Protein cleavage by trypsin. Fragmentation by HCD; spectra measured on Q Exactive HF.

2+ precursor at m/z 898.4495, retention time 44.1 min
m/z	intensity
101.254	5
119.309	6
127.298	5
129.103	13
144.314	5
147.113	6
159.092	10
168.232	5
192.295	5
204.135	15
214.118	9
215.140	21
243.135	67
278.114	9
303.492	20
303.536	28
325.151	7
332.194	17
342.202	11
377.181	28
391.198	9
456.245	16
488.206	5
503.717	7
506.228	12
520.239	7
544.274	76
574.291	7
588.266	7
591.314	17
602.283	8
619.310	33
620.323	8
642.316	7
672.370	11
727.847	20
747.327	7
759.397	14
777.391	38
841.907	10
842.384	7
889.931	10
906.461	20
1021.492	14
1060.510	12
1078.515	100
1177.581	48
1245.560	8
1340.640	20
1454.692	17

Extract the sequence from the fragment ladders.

The precursor is at m/z 898.4495, its charge is 2+, and its neutral mass is 1794.884 Da.

The y series goes from the C-terminus, and its starting value is water plus a proton (19.018):
y1 147.113: +128.095 = K
y2 204.135: +57.022 = G
y3 332.194: +128.059 = Q
y5 544.274: +212.080 = a gap that fits D + P (order open)
y6 672.370: +128.096 = K
y7 759.397: +87.027 = S
y8 906.461: +147.064 = F
y9 1021.492: +115.031 = D
y10 1078.515: +57.023 = G
y11 1177.581: +99.066 = V
y12 1340.640: +163.059 = Y
y13 1454.692: +114.052 = N
Difference between MH+ and the last y ion: 341.20 = unidentified residues

Here is the b series, read from the N-terminus and starting from a proton (1.007):
b2 243.135: +242.128 = a gap that fits E + L/I, or K + N (order open)
b3 342.202: +99.067 = V
b4 456.245: +114.043 = N
b5 619.310: +163.065 = Y

From these steps alone: [gap 242.128]VNYVGDFSK[gap 212.080]QGK.

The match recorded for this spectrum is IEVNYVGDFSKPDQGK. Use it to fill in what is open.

- IE: calculated 242.127, observed 242.128
- PD: calculated 212.080, observed 212.080
Its calculated mass is 1794.879 Da, and the precursor gives 1794.884.

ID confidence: very high
Peak annotations: 1078.515 = y10; 544.274 = y5; 243.135 = b2; 1177.581 = y11; 777.391 = y14++; 619.310 = b5; 377.181 = VNY internal; 215.140 = a2; 906.461 = y8; 727.847 = y13++; 1340.640 = y12; 1454.692 = y13; 591.314 = a5; 332.194 = y3; 456.245 = b4; 204.135 = y2; 1021.492 = y9; 759.397 = y7; 129.103 = y1-H2O; 1060.510 = y10-H2O; 506.228 = EVNY internal; 342.202 = b3; 672.370 = y6; 889.931 = parent-NH3++; 841.907 = y15++; 214.118 = VN internal; 278.114 = NY internal; 602.283 = b5-NH3; 147.113 = y1